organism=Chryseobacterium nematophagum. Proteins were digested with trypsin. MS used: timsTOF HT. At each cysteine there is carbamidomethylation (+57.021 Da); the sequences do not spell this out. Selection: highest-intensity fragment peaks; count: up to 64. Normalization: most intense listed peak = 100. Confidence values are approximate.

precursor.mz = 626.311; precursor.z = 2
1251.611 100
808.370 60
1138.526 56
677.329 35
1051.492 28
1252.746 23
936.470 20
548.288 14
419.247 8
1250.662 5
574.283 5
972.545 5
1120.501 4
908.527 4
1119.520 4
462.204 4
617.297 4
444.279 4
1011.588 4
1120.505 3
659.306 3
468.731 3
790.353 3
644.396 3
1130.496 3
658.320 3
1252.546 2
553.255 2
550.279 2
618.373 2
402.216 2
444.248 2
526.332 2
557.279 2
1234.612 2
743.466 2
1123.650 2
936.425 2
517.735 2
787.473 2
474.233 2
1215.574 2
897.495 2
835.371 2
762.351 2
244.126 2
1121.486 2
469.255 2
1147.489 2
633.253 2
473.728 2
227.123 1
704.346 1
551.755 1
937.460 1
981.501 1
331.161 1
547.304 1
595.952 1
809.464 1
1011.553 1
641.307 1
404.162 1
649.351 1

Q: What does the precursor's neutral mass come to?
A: In daltons, 1250.607, from (m/z − 1.00728) × 2.

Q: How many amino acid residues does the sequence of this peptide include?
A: Length: 10 residues.

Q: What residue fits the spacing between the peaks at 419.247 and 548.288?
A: Between the peaks lies a gap of 129.041, matching glutamate (E), for which the residue mass is 129.043.

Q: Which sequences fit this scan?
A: ISDKMEEMLR
ID confidence: high, 99%

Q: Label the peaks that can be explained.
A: 419.247 [y3], 548.288 [y4], 677.329 [y5], 808.370 [y6], 936.470 [y7], 468.731 [y7²⁺], 1051.492 [y8], 1138.526 [y9], 444.248 [b4], 402.216 [y3-NH3], 790.353 [y6-H2O], 517.735 [y8-NH3²⁺], 1120.505 [y9-H2O], 1121.486 [y9-NH3], 557.279 [b5-H2O], 617.297 [prec-H2O²⁺], 1251.611 [prec], 331.161 [internal-SDK], 462.204 [internal-SDKM]